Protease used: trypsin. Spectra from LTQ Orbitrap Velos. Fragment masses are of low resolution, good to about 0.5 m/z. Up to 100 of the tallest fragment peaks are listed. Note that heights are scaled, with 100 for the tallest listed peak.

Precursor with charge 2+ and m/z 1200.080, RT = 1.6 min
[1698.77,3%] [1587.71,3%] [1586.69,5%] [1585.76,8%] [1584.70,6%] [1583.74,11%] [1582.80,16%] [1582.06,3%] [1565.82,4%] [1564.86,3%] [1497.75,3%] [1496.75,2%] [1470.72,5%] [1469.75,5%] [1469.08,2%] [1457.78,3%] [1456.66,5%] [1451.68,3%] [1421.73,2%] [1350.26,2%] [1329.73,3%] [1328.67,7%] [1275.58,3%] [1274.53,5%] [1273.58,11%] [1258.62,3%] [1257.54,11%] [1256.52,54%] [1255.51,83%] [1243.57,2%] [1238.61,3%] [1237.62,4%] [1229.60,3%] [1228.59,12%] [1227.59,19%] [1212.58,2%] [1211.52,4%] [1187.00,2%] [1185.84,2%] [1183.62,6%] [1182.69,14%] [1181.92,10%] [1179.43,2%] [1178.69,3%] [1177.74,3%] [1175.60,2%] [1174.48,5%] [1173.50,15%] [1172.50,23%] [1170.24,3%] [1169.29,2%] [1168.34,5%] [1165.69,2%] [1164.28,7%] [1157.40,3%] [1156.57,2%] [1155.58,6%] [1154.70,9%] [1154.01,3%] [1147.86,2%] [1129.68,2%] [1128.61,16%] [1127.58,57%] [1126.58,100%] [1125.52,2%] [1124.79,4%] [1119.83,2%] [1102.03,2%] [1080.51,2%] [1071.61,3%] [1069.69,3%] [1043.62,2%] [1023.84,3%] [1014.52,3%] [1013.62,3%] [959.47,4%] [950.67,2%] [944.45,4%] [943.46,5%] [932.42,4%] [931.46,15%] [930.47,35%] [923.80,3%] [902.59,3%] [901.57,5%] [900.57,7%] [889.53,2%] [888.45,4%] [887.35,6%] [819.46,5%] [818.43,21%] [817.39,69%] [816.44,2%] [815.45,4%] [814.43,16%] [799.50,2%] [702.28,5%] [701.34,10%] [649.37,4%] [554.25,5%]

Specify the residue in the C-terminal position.
Arginine, written R.

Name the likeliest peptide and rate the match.
(pyro)-QELEAFIEQTTPVLPASEEER
Estimated confidence: high, 99%

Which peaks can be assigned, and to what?
554.25 b5, 649.37 y5, 701.34 b6, 814.43 b7, 815.45 b7 isotope, 817.39 y7, 818.43 y7 isotope, 930.47 y8, 931.46 y8 isotope, 943.46 b8, 944.45 b8 isotope, 1126.58 y10, 1127.58 y10 isotope, 1172.50 b10, 1173.50 b10 isotope, 1227.59 y11, 1228.59 y11 isotope, 1255.51 b11-H2O, 1256.52 b11-H2O isotope, 1273.58 b11, 1274.53 b11 isotope, 1328.67 y12, 1329.73 y12 isotope, 1451.68 b13-H2O, 1456.66 y13, 1457.78 y13 isotope, 1469.75 b13, 1470.72 b13 isotope, 1564.86 b14-H2O, 1565.82 b14-NH3, 1582.80 b14, 1583.74 b14 isotope, 1585.76 y14, 1586.69 y14 isotope, 1698.77 y15

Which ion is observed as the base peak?
The identity of the m/z 1126.58 peak is y10: the last 10 residues (PVLPASEEER), charge 1+.

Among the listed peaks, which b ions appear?
b5, b6, b7, b8, b10, b11, b13 and b14.